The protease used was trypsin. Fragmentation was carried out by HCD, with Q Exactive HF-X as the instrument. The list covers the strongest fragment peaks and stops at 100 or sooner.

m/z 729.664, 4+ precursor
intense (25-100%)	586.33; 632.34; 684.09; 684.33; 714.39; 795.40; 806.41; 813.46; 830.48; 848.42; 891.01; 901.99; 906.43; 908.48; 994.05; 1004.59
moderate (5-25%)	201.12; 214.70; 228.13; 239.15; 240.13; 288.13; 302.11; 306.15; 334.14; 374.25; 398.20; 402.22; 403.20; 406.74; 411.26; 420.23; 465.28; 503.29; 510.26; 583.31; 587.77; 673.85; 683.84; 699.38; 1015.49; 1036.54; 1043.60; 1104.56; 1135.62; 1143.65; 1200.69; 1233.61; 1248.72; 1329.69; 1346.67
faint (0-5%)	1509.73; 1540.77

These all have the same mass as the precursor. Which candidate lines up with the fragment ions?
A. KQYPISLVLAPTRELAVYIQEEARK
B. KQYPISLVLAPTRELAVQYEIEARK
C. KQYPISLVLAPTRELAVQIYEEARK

Option: C; peptide: KQYPISLVLAPTRELAVQIYEEARK.

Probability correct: 0.99
Assignments: 795.40 (y(6)+), 908.48 (y(7)+), 901.99 (y(15)++), 994.05 (y(17)++), 632.34 (y(5)+), 1004.59 (b(18)++), 813.46 (b(7)-NH3+), 891.01 (b(16)++), 830.48 (b(7)+), 1036.54 (y(8)+), 1143.65 (y(20)++), 1043.60 (y(18)++), 503.29 (y(4)+), 240.13 (b(2)-NH3+), 420.23 (b(3)+), 398.20 (y(6)++), 1248.72 (y(22)++), 699.38 (b(6)-H2O+), 374.25 (y(3)+), 201.12 (internal IS), 510.26 (y(8)-NH3++), 1135.62 (y(9)+), 228.13 (internal VQ), 239.15 (b(2)-H2O+), 465.28 (b(8)++), 406.74 (b(7)-H2O++), 411.26 (internal PISL), 403.20 (b(3)-NH3+), 402.22 (b(3)-H2O+)